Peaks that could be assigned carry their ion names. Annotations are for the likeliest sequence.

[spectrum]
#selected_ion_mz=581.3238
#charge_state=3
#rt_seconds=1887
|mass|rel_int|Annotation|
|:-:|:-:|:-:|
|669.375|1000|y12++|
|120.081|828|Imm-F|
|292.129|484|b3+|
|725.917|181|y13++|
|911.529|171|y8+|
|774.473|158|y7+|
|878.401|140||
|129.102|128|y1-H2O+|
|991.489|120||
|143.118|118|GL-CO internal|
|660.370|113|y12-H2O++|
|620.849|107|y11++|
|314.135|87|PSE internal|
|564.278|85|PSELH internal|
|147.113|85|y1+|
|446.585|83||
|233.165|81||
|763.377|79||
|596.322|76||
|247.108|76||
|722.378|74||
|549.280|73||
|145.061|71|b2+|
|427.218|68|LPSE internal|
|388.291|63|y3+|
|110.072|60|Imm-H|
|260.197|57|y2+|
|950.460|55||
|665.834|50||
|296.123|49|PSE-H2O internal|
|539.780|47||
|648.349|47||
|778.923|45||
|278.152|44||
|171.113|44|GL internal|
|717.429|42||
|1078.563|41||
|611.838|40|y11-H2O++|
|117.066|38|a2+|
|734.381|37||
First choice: SGFLPSELHGLTDKLK, near certain, 99%
Theoretical neutral mass: 1740.9410 Da
Error: +4.9 ppm
Intensity explained: 77%
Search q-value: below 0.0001
Protein match: Alanine racemase (Amuc_1850, B2UN53)
Position in protein: 138-153
Protein's organism: Akkermansia muciniphila
Order taken from the database: S1-G2, S6-L8, G10-D13

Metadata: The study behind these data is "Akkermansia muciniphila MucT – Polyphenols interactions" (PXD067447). Source organism: Akkermansia muciniphila ATCC BAA-835. Sample details: strain: MucT (ATCC BAA-835); material: cells; medium: basal medium; treatment: vehicle control; time: 12 h. Digestion was done with trypsin. Precursors were fragmented using HCD; instrument: Orbitrap Exploris 480.